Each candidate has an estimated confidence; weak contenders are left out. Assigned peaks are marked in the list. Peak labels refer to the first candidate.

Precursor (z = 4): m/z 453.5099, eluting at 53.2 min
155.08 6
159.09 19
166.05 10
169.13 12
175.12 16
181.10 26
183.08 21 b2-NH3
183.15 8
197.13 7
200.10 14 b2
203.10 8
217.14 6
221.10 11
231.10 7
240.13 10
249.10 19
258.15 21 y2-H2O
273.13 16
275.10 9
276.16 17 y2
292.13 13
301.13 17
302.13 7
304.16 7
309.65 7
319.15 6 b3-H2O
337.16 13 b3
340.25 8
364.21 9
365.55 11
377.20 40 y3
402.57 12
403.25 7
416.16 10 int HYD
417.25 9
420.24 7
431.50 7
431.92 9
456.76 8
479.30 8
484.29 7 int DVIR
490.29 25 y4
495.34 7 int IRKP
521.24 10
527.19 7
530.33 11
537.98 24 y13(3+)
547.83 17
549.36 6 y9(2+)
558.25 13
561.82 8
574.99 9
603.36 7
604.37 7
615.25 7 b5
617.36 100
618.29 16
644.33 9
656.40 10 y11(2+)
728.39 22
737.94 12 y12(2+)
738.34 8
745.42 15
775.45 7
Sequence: AQHYDVIRKPIITEK [very high, 99%]
Mass error: +0.2 ppm; Backbone bonds with an ion: 8 of 14; Protein: Large ribosomal subunit protein uL23 (rplW, Q5LLU8); Position in protein: 5-19; Neutral mass: 1810.010 Da; Residues the ladder does not order: A1-Q2, I7-I11, E14-K15

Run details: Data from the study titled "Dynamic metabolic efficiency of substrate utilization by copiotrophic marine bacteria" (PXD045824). Organisms in this study: Alteromonas macleodii and Ruegeria pomeroyi DSS-3. Recorded for this sample: strain: DSS-3; material: cells; medium: glucose + acetate. The proteins had been digested by trypsin. Note that the instrument was Orbitrap Fusion.